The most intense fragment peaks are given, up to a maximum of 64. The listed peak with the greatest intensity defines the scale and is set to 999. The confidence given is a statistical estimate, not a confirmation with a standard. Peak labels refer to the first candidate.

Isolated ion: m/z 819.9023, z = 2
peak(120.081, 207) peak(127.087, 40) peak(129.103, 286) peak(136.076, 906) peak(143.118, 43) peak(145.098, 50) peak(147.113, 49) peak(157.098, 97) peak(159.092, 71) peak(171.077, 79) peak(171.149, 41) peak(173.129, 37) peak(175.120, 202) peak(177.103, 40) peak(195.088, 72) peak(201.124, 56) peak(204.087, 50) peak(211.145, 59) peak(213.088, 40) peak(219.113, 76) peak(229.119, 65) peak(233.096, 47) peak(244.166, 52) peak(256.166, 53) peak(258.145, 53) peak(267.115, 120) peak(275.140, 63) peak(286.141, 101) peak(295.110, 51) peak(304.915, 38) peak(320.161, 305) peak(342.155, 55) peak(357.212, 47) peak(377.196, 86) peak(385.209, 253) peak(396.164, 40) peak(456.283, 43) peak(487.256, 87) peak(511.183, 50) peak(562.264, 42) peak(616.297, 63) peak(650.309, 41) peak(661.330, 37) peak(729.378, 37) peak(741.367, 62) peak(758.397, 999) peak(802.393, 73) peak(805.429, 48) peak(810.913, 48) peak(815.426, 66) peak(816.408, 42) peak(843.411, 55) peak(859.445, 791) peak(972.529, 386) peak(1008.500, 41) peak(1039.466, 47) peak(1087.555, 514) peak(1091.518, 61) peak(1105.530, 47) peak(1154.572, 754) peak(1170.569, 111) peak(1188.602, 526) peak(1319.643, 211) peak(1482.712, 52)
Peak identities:
  758.397 y7
  136.076 imm. Y
  859.445 y8
  1188.602 y11
  1087.555 y10
  972.529 y9
  320.161 b3
  129.103 a2
  1319.643 y12
  175.120 y1
  267.115 int(YM-28)
  157.098 b2
  377.196 y3
  229.119 int(DI)
  741.367 y7-17
  201.124 int(DI-28)
  1482.712 y13
  295.110 int(YM)
  511.183 int(YMTD)
  233.096 int(MT)
First choice: GVYMTDITPQGVAMR (high, 99%)
Error: -0.3 ppm; Intensity explained: 63%; Cleavages seen: 9 of 14; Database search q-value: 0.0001; Observed mass: 1637.790 Da

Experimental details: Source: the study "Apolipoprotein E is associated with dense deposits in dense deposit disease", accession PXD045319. Sample: Homo sapiens. Sample conditions: material: laser-microdissected glomeruli (FFPE kidney biopsy). Proteolytic enzyme: trypsin.